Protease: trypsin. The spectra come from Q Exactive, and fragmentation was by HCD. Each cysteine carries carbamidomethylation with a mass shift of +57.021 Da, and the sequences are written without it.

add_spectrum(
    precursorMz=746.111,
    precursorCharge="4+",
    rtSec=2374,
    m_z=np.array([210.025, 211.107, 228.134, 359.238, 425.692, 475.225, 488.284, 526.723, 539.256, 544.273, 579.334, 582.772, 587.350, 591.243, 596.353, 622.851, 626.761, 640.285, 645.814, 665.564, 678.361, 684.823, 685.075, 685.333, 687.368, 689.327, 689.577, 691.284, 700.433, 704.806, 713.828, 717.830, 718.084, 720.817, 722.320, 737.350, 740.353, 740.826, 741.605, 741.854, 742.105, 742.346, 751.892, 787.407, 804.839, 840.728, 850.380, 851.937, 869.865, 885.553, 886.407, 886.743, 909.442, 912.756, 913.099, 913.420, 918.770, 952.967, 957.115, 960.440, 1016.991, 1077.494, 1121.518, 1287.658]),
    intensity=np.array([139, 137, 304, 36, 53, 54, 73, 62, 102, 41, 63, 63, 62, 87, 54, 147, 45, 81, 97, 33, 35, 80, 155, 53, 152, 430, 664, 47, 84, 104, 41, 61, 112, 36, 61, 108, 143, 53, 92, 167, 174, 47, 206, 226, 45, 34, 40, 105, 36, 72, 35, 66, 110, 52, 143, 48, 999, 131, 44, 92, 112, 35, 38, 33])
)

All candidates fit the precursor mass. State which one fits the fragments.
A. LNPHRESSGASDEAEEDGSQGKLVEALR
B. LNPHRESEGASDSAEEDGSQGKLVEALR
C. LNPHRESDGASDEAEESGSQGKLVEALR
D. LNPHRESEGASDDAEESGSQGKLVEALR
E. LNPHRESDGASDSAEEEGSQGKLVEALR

C, which is LNPHRESDGASDEAEESGSQGKLVEALR.

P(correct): 99%
Explained peaks:
  359.238 y3
  488.284 y4
  587.350 y5
  700.433 y6
  885.553 y8
  579.334 y11++
  622.851 y12++
  687.368 y13++
  751.892 y14++
  787.407 y15++
  851.937 y16++
  909.442 y17++
  952.967 y18++
  1016.991 y20++
  840.728 y24+++
  886.407 y25+++
  918.770 y26+++
  689.327 y26++++
  228.134 b2
  475.225 b8++
  1077.494 b10
  539.256 b10++
  582.772 b11++
  640.285 b12++
  704.806 b13++
  804.839 b15++
  678.361 y13-H2O++
  211.107 b2-NH3
  741.605 prec-H2O++++
  741.854 prec-NH3++++
  722.320 int. PHRESD
  689.577 y26++++ iso1
  742.105 prec-NH3++++ iso1
  886.743 y25+++ iso1